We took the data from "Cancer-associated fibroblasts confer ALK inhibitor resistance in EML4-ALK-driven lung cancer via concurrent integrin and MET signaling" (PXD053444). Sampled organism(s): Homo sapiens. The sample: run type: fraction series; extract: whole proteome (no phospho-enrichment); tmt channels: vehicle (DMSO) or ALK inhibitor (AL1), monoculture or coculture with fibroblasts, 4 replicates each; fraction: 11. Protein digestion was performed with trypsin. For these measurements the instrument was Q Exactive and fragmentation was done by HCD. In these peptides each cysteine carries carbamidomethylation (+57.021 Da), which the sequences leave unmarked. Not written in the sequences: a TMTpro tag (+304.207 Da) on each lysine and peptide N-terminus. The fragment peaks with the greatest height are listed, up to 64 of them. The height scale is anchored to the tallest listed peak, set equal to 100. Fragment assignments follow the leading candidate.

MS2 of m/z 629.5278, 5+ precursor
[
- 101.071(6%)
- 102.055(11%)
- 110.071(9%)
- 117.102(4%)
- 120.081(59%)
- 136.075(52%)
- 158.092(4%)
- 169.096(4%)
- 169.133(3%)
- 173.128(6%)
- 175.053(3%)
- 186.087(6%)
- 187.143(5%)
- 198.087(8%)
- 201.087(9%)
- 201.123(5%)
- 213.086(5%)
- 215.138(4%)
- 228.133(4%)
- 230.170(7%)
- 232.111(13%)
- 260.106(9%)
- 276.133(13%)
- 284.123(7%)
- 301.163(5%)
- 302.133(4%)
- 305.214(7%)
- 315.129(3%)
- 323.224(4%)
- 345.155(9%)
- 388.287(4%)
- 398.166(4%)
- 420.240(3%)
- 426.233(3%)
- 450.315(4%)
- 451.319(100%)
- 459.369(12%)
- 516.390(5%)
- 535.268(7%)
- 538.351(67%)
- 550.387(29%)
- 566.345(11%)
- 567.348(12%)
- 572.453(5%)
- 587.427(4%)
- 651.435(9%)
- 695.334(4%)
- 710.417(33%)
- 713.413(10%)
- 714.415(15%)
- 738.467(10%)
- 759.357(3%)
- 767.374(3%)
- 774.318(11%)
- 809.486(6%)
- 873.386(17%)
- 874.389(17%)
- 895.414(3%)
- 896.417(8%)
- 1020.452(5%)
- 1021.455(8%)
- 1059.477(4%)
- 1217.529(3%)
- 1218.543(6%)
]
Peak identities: 451.319 -> y1+ +K, 550.387 -> y2+ +V, 710.417 -> y3+ +C, 809.486 -> y4+ +V, 420.240 -> b1+ +D, 535.268 -> b2+ +D, 759.357 -> b4+ +SH, 284.123 -> int AET-H2O, 302.133 -> int AET, 315.129 -> int NAE, 102.055 -> immonium E, 110.071 -> immonium H, 305.214 -> whole tag
Suggested sequence: DDSHPVHVDNCILNAETLVCVK (confidence 90%)
Calculated monoisotopic mass: 3142.6037 Da
Precursor mass error: -0.3 ppm
Explained intensity: 31%
Cleavages seen: 7 of 21
Source protein: Prolyl 3-hydroxylase 1 (P3H1, Q32P28)
Residues: 581-602